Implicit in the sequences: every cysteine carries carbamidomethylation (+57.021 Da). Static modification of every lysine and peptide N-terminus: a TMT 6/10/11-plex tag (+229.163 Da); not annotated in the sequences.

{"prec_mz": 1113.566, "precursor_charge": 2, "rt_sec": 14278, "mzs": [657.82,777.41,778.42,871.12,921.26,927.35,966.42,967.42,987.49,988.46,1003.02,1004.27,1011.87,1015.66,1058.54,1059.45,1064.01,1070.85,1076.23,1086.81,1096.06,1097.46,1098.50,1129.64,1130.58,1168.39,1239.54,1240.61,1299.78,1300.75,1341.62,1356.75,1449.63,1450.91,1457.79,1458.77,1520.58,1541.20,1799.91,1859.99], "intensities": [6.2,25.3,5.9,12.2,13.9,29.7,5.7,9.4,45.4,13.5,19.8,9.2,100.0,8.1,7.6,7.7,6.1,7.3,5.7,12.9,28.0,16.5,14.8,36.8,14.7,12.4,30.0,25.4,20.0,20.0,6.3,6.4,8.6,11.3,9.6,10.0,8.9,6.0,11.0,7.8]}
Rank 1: VVYGEPIAAGLGTDGTQYW [0.90]
Chemical formula: C100[13C]4H153N22[15N]O31 | Theoretical neutral mass: 2225.1207 Da | Backbone bonds with an ion: 7 of 18 | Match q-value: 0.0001 | Observed mass: 2225.117 Da | Order not fixed by the main ion series: V1-E5, P6-I7, G10-L11, D14-W19
Peak annotations:
777.41: b5
778.42: b5 isotope
927.35: y8
987.49: b7
988.46: b7 isotope
1058.54: b8
1097.46: y10
1129.64: b9
1130.58: b9 isotope
1168.39: y11
1239.54: y12
1240.61: y12 isotope
1299.78: b11
1300.75: b11 isotope
1356.75: b12
1449.63: y14
1457.79: b13
1458.77: b13 isotope

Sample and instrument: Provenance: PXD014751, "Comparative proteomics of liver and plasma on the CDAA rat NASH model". The sample comes from Rattus norvegicus. The sample was digested using trypsin. Run on Orbitrap Fusion Lumos, fragmented with CID. MS2 resolution: low (0.5 m/z tolerance).